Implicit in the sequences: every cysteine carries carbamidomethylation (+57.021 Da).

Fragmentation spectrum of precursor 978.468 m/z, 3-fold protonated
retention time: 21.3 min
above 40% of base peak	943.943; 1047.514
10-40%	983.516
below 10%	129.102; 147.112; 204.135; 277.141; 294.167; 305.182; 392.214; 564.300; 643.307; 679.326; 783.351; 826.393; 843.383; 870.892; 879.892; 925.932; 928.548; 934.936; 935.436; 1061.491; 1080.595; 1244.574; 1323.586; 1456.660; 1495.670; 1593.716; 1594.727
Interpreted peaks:
147.112	y1 +K
204.135	y2 +G
305.182	y3 +T
392.214	y4 +S
564.300	y6 +TA
679.326	y7 +D
826.393	y8 +F
1244.574	y12
1456.660	y14 +PD
1593.716	y15 +H
943.943	y17^2 +HR
1047.514	b10
129.102	y1-H2O
934.936	y17-H2O^2
935.436	y17-NH3^2
294.167	int(RH)
1594.727	y15 isotope
Suggested sequence: (carb)-SGIGTLDGFRHRHPDEAAFFDTASTGK
Conf.: 90%
Chemical formula: C127H189N39O42; Theoretical neutral mass: 2932.3852 Da; Backbone bonds with an ion: 11 of 26; From protein: Fibrinogen alpha chain (FGA, P02671); Position in protein: 501-527; Taxon: Homo sapiens; Precursor neutral mass: 2932.382 Da; Residues whose order the peaks leave open: S1-R10, H11-R12, P14-D15, E16-F19, T22-A23

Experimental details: The sample was sourced from Homo sapiens. Experimental condition: material: blood plasma; clinical group: obesity; extract: undepleted plasma digest. Fragmentation by HCD.